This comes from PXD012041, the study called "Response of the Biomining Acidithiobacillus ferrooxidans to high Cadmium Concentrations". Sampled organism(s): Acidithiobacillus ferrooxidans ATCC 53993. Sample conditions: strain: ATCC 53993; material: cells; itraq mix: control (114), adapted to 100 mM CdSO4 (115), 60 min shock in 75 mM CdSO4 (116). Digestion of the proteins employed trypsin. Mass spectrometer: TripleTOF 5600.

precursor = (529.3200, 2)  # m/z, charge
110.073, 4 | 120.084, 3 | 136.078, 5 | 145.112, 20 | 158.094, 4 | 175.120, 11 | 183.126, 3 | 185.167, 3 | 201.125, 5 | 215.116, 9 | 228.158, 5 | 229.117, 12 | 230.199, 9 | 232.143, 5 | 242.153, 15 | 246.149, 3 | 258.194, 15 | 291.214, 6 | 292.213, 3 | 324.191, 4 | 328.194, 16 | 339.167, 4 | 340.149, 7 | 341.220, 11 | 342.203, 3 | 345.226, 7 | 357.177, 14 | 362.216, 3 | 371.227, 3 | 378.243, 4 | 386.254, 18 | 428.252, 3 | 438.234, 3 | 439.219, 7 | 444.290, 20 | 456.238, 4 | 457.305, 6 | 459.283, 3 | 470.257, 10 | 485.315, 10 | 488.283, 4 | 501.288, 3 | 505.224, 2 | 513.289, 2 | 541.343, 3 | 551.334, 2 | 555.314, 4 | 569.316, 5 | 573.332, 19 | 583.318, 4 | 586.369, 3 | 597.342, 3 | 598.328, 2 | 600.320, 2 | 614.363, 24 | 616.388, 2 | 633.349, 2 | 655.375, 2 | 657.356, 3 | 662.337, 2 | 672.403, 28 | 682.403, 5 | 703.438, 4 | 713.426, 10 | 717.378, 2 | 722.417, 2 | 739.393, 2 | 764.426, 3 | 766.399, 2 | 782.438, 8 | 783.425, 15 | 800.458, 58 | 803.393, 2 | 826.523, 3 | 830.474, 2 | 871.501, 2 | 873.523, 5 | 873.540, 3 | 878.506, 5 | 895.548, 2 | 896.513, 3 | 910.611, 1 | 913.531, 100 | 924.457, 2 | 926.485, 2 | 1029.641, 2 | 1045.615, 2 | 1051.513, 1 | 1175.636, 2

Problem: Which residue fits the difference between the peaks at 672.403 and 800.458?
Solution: Gap: 128.055 | Match: glutamine (Q) | Residue mass: 128.059

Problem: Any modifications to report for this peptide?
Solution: Yes, the peptide has an iTRAQ 4-plex tag on the N-terminus.

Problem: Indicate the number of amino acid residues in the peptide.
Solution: Number of residues: 8.

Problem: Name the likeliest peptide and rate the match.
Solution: (+144.10)-LQVEVLGR
ID confidence: very strong

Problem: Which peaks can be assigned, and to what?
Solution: 175.12 [y1] | 232.14 [y2] | 345.23 [y3] | 444.29 [y4] | 573.33 [y5] | 672.40 [y6] | 800.46 [y7] | 258.19 [b1] | 386.25 [b2] | 485.32 [b3] | 614.36 [b4] | 713.43 [b5] | 826.52 [b6] | 158.09 [y1-NH3] | 215.12 [y2-NH3] | 328.19 [y3-NH3] | 655.38 [y6-NH3] | 782.44 [y7-H2O] | 783.43 [y7-NH3] | 597.34 [b4-NH3] | 230.20 [a1] | 586.37 [a4] | 201.13 [internal-VE-CO] | 229.12 [internal-VE] | 324.19 [internal-EVL-H2O] | 339.17 [internal-QVE-H2O] | 342.20 [internal-EVL] | 357.18 [internal-QVE]

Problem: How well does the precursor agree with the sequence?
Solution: The theoretical value, m/z 529.3279, yields a relative error of -15.0 ppm.

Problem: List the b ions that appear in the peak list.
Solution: b1, b2, b3, b4, b5 and b6.

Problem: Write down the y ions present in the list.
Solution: y1, y2, y3, y4, y5, y6 and y7.

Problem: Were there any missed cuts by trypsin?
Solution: Missed cleavages: none.